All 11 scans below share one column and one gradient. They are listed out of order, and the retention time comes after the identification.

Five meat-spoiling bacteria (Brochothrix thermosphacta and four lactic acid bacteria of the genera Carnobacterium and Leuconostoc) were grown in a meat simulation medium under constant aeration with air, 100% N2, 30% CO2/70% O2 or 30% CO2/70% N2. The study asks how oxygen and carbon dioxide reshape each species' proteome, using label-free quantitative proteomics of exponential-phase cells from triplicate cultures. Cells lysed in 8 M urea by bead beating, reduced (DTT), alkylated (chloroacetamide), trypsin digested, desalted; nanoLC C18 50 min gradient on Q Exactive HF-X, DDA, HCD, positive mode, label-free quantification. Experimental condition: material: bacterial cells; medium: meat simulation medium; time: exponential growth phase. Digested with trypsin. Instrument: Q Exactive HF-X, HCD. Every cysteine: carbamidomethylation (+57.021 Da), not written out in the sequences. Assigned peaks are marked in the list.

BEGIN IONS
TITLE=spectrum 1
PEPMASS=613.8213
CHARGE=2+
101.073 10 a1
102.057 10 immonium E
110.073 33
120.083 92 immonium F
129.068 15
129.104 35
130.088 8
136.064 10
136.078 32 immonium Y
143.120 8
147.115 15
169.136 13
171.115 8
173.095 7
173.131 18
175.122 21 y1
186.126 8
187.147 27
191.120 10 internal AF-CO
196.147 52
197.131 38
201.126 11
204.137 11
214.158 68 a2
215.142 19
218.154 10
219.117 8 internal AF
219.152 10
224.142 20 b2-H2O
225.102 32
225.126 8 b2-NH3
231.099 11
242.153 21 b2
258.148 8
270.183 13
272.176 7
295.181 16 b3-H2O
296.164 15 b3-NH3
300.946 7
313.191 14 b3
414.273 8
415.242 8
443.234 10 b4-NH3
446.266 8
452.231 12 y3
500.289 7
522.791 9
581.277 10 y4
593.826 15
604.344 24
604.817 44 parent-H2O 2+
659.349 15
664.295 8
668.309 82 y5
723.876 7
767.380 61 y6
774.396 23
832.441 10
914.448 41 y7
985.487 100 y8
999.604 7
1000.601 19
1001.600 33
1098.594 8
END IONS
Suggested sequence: QIAFVSENYR 99%
RT (min): 43.8

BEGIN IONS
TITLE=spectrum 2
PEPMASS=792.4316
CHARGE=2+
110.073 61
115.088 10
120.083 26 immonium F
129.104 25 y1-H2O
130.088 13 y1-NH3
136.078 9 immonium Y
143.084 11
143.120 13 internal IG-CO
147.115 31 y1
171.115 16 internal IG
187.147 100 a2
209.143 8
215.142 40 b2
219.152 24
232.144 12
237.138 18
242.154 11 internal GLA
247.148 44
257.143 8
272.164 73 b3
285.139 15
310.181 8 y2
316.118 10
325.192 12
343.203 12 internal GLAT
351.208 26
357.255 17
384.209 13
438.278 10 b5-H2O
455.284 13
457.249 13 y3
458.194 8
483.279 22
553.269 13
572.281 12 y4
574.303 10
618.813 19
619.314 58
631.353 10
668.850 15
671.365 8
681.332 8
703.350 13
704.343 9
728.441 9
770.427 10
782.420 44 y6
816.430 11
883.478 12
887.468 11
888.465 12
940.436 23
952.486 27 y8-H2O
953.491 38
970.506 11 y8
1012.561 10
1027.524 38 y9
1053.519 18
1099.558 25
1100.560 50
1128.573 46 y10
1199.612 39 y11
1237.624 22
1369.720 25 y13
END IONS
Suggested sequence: TIGLATGSTPLDFYK 99%
RT (min): 55.5

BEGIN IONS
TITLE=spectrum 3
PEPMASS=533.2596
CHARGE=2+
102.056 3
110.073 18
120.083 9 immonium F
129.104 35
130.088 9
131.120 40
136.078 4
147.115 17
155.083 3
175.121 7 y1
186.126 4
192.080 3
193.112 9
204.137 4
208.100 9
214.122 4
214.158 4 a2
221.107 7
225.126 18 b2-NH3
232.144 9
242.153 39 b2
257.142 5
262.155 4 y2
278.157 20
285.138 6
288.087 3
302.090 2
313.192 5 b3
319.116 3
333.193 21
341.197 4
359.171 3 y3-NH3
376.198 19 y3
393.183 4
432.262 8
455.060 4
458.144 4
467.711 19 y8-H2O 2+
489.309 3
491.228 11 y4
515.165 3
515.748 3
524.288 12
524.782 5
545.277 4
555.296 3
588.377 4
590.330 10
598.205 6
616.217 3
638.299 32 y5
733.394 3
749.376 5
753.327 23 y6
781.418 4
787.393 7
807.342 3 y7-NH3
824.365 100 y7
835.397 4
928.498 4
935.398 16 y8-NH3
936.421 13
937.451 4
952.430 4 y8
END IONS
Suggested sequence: LQADFDNSR 99%
RT (min): 32.9

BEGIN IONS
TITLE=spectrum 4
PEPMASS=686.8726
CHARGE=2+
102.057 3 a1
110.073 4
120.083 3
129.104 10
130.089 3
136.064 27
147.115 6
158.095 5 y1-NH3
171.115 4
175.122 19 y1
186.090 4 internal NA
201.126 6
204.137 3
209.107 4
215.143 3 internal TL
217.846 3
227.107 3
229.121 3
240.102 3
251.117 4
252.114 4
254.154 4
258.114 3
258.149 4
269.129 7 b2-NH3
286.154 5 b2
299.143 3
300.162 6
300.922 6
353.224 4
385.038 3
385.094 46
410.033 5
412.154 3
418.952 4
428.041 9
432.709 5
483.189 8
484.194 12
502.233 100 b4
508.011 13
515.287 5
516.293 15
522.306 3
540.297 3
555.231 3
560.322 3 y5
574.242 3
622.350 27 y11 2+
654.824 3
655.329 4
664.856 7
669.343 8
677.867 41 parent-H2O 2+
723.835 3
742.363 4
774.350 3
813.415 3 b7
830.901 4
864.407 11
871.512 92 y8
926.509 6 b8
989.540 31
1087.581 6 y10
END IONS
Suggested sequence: ERTDPTLLNASR 99%
RT (min): 33.8

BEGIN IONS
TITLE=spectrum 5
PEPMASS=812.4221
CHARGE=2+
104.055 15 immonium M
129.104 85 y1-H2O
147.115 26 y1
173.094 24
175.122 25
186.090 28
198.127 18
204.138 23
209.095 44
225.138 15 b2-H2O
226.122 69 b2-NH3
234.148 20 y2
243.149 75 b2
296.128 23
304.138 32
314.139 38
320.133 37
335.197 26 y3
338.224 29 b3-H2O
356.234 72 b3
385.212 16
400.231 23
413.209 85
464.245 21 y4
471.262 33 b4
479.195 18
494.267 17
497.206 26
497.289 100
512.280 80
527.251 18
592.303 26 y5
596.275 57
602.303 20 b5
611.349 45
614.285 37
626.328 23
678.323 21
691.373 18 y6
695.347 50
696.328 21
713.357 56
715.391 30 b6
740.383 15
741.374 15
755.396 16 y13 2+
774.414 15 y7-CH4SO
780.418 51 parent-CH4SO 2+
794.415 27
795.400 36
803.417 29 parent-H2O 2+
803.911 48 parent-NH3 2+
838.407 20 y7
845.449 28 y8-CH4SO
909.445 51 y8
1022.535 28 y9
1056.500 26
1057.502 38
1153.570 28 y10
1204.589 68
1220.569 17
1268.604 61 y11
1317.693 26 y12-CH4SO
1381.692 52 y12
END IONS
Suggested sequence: NKLDMLAM[Oxidation]VQETSK 99%
Probable co-eluting peptide: TAM[Oxidation]VFGQMNEPPGAR (2+), giving b2 = 173.09, y1 = 175.12, b3 = 320.13, y5 = 497.29, y7 = 740.38, y10 = 1056.50
RT (min): 42.9

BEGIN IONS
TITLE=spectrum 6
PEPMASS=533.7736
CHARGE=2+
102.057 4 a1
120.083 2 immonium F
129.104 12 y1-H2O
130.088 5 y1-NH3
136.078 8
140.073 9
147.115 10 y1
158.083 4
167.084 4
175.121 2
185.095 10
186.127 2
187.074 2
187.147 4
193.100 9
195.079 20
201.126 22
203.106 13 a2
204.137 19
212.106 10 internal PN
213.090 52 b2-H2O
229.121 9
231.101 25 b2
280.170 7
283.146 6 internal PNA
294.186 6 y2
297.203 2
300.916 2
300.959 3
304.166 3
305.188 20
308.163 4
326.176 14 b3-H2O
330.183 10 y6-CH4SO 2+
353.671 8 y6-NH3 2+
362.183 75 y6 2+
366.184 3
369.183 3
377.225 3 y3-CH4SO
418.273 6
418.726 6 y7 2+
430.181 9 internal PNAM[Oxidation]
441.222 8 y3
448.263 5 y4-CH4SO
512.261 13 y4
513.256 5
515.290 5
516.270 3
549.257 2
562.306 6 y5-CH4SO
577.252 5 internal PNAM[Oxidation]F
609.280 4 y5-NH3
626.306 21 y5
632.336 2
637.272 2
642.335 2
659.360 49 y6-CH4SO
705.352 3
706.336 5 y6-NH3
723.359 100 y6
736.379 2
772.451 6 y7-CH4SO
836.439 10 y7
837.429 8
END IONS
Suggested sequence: ETLPNAM[Oxidation]FK 99%
RT (min): 38.4

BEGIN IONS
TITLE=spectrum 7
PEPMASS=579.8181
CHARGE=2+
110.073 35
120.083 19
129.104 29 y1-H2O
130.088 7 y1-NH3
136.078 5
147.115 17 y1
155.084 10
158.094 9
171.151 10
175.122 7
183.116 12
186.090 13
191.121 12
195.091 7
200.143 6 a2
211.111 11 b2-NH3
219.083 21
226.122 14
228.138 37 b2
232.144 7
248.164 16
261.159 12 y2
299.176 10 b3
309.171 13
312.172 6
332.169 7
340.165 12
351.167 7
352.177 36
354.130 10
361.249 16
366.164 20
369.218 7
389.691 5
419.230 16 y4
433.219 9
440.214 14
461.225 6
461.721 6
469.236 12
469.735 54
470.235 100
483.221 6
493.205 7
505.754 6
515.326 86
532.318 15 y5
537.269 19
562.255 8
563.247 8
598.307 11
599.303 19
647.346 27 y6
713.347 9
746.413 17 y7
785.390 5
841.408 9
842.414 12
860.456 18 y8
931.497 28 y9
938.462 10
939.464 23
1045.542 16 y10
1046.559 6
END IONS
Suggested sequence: INANVDLSANK 99%
RT (min): 35.9

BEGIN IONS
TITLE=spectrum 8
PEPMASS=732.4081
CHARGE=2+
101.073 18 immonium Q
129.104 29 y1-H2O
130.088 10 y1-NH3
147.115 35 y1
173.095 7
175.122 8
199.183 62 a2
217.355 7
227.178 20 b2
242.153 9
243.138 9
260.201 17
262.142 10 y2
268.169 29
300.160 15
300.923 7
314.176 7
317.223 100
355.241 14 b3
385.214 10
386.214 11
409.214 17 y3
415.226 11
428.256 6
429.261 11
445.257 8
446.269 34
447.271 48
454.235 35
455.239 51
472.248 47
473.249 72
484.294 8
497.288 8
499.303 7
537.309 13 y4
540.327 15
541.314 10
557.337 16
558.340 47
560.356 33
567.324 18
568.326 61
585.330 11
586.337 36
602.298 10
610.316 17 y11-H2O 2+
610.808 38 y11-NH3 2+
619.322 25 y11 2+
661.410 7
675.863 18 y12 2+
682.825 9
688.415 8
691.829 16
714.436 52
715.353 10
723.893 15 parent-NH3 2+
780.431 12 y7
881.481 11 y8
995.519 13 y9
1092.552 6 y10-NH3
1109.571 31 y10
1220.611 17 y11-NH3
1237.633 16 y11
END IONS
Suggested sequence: IIQNNTSGVKFDK 99%
RT (min): 32.4

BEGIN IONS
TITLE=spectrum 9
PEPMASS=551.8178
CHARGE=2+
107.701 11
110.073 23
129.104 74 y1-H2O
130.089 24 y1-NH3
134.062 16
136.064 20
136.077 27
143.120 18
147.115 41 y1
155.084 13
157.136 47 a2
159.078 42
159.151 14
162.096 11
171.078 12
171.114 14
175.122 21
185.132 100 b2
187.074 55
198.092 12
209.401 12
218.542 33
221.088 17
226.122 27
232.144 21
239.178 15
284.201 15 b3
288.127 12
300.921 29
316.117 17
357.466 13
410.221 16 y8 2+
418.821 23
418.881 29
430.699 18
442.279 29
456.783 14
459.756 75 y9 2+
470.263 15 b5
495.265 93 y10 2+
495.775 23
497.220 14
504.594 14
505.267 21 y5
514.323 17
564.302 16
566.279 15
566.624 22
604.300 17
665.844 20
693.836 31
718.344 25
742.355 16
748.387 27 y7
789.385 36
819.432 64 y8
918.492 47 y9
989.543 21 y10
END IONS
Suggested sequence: IAVADKASAEK 99%
RT (min): 24.6

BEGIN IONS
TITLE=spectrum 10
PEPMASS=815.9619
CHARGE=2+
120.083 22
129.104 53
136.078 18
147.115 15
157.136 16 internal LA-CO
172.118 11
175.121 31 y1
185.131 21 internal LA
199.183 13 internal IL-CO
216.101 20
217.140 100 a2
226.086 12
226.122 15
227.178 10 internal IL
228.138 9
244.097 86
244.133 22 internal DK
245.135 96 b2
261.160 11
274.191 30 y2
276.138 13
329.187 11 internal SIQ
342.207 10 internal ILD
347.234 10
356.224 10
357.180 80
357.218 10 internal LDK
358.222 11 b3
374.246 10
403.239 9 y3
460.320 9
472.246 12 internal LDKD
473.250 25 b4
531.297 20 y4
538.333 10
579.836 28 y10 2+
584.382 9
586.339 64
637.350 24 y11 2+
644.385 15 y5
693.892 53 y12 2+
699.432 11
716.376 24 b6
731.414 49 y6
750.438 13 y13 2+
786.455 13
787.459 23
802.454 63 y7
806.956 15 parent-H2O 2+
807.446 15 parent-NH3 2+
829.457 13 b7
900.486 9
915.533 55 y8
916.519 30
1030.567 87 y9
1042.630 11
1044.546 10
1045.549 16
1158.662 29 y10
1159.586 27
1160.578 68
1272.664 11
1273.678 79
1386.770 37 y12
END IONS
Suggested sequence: MILDKDLASIQEVR 90%
Probable co-eluting peptide: NELIDEESLPNSLR (2+), giving b2 = 244.10, b3 = 357.18, y5 = 586.34, y7 = 786.46, y9 = 1044.55, y11 = 1272.66
RT (min): 50.0

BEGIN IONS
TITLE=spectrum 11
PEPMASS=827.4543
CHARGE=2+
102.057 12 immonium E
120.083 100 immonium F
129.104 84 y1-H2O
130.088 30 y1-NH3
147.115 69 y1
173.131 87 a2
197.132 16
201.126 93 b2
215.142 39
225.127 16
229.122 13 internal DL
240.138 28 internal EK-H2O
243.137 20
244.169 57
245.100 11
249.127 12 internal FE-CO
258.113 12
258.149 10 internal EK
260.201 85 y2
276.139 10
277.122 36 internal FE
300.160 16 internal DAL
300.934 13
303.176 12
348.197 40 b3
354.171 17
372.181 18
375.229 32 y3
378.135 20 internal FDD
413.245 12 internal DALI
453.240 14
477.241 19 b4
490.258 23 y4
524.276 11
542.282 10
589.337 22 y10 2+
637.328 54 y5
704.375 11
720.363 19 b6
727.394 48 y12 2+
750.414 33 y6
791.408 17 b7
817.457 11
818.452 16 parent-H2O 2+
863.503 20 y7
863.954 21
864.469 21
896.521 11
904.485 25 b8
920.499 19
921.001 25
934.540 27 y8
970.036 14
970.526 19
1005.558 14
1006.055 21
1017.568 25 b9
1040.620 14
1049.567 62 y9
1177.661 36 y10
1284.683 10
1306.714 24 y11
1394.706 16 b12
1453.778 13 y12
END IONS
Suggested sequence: SLFEKDALIFDDLK 99%
RT (min): 57.5